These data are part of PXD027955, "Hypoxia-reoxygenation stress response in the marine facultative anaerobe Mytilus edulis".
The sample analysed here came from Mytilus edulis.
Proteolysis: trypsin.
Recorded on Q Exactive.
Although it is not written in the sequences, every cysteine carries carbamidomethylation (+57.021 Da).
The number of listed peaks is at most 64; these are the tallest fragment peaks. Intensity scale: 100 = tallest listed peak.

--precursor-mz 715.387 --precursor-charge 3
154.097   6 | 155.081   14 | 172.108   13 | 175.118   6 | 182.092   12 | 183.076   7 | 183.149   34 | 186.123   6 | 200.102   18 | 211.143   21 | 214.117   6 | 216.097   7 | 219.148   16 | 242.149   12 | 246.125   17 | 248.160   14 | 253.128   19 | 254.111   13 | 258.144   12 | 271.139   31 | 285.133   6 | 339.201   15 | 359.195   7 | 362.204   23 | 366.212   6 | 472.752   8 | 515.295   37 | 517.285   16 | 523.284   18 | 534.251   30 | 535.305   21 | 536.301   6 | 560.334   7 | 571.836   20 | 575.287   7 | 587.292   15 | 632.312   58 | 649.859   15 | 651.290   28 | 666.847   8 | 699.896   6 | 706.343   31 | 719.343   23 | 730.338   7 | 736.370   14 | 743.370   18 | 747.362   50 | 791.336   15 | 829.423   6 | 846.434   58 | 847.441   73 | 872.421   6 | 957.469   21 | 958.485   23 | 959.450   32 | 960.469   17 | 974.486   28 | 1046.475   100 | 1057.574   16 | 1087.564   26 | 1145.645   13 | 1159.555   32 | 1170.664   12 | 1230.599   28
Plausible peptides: {"VFNRN[Deamidated]SKPIIQVNVGDSQK": 0.90, "VFN[Deamidated]RNSKPIIQVNVGDSQK": 0.05}
The fragments leave the site open.
Molecular formula: C93H154N28O30
Share of listed intensity explained: 41%
Neutral mass: 2143.139 Da
Peak assignments (top candidate):
154.097   6 [?] | 155.081   14 [?] | 172.108   13 [?] | 175.118   6 [?] | 182.092   12 [?] | 183.076   7 [?] | 183.149   34 [?] | 186.123   6 [?] | 200.102   18 [?] | 211.143   21 [?] | 214.117   6 [?] | 216.097   7 [?] | 219.148   16 [a2] | 242.149   12 [?] | 246.125   17 [?] | 248.160   14 [?] | 253.128   19 [?] | 254.111   13 [?] | 258.144   12 [y2-NH3] | 271.139   31 [internal NVG] | 285.133   6 [?] | 339.201   15 [?] | 359.195   7 [?] | 362.204   23 [y3] | 366.212   6 [?] | 472.752   8 [b8^2] | 515.295   37 [?] | 517.285   16 [b4] | 523.284   18 [?] | 534.251   30 [y5] | 535.305   21 [?] | 536.301   6 [?] | 560.334   7 [?] | 571.836   20 [?] | 575.287   7 [?] | 587.292   15 [?] | 632.312   58 [b5] | 649.859   15 [b11^2] | 651.290   28 [?] | 666.847   8 [?] | 699.896   6 [?] | 706.343   31 [?] | 719.343   23 [b6] | 730.338   7 [y7-NH3] | 736.370   14 [?] | 743.370   18 [?] | 747.362   50 [y7] | 791.336   15 [?] | 829.423   6 [b7-H2O] | 846.434   58 [y8] | 847.441   73 [b7] | 872.421   6 [?] | 957.469   21 [y9-NH3] | 958.485   23 [?] | 959.450   32 [?] | 960.469   17 [?] | 974.486   28 [y9] | 1046.475   100 [?] | 1057.574   16 [b9] | 1087.564   26 [y10] | 1145.645   13 [?] | 1159.555   32 [?] | 1170.664   12 [b10] | 1230.599   28 [?]